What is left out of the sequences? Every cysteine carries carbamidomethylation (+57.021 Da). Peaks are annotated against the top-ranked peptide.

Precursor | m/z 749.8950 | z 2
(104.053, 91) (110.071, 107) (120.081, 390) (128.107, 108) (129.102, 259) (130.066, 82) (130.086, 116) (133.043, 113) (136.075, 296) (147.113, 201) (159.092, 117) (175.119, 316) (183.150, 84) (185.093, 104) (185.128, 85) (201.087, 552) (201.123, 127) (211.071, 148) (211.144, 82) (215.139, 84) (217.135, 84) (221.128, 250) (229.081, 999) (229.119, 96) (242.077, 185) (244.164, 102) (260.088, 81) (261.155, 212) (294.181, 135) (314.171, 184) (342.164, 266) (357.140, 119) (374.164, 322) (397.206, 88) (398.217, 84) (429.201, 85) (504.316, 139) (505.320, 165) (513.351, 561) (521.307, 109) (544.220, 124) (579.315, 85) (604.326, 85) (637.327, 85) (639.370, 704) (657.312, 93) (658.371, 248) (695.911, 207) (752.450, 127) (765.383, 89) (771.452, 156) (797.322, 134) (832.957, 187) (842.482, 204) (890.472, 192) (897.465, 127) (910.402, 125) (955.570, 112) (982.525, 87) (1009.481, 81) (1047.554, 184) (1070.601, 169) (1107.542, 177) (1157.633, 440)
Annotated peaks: 147.113 y1 +K | 261.155 y2 +N | 521.307 y4 +FL | 658.371 y5 +H | 771.452 y6 +L | 842.482 y7 +A | 955.570 y8 +L | 1070.601 y9 +D | 1157.633 y10 +S | 579.315 y10^2 | 229.081 b2 +[Acetyl]-DA | 342.164 b3 +L | 429.201 b4 +S | 544.220 b5 +D | 657.312 b6 +L | 129.102 y1-18 | 130.086 y1-17 | 211.071 b2-18 | 1107.542 b10-18 | 201.087 a2 | 314.171 a3 | 185.128 int AL | 201.123 int LS | 229.119 int DL | 398.217 int LHF | 110.071 imm. H | 120.081 imm. F
Match: [Acetyl]-DALSDLALHFLNK (leaning)
Observed mass: 1497.775 Da

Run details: Sample organism: Mus musculus. Sample conditions: strain: C57BL/6; material: jejunum enterocytes. Digestion protease: trypsin. Precursors were fragmented using HCD.